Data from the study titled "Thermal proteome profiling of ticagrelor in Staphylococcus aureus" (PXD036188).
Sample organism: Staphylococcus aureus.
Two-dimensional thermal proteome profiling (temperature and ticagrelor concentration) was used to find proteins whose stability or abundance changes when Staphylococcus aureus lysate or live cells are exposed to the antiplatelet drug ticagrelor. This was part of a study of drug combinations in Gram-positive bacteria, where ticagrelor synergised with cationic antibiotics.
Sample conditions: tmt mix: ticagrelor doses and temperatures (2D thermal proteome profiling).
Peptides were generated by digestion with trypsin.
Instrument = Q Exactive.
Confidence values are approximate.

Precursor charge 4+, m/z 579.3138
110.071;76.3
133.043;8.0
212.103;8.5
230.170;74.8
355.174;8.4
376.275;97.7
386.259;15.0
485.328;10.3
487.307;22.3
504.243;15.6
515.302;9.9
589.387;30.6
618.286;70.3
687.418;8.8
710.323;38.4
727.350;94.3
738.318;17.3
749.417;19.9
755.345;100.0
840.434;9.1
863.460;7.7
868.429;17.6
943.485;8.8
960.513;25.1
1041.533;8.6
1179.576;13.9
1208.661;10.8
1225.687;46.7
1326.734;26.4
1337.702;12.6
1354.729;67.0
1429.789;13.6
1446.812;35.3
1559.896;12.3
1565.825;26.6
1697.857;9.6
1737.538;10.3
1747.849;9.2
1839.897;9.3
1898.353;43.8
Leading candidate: (tmt)-NC(cam)NHIK(tmt)EPNC(cam)NVK(tmt) (confidence 99%)
Modifications: a TMT 6/10/11-plex tag on the N-terminus, carbamidomethylation on C2, a TMT 6/10/11-plex tag on K6, carbamidomethylation on C10 and a TMT 6/10/11-plex tag on K13
Elemental formula: C89[13C]12H167N26[15N]3O28S2
Theoretical neutral mass: 2313.2290 Da
Precursor error: -1.3 ppm
Intensity explained: 84%
Bond coverage: 11 of 12
Protein: Small ribosomal subunit biogenesis GTPase RsgA (rsgA, P67681)
Organism: Staphylococcus aureus
Observed mass: 2313.226 Da
Residues the ladder does not order: N1-C2
Annotated peaks: 110.071 immonium H, 133.043 immonium C(cam), 212.103 internal PN, 230.170 cleaved tag, 376.275 y1, 487.307 internal K(tmt)E, 504.243 b2, 589.387 y3, 618.286 b3, 727.350 a4, 738.318 b4-NH3, 749.417 y4, 755.345 b4, 840.434 a5, 863.460 y5, 868.429 b5, 943.485 y6-NH3, 960.513 y6, 1208.661 b6-NH3, 1225.687 b6, 1326.734 a7, 1337.702 b7-NH3, 1354.729 b7, 1429.789 y8-NH3, 1446.812 y8, 1559.896 y9, 1565.825 b9, 1839.897 b11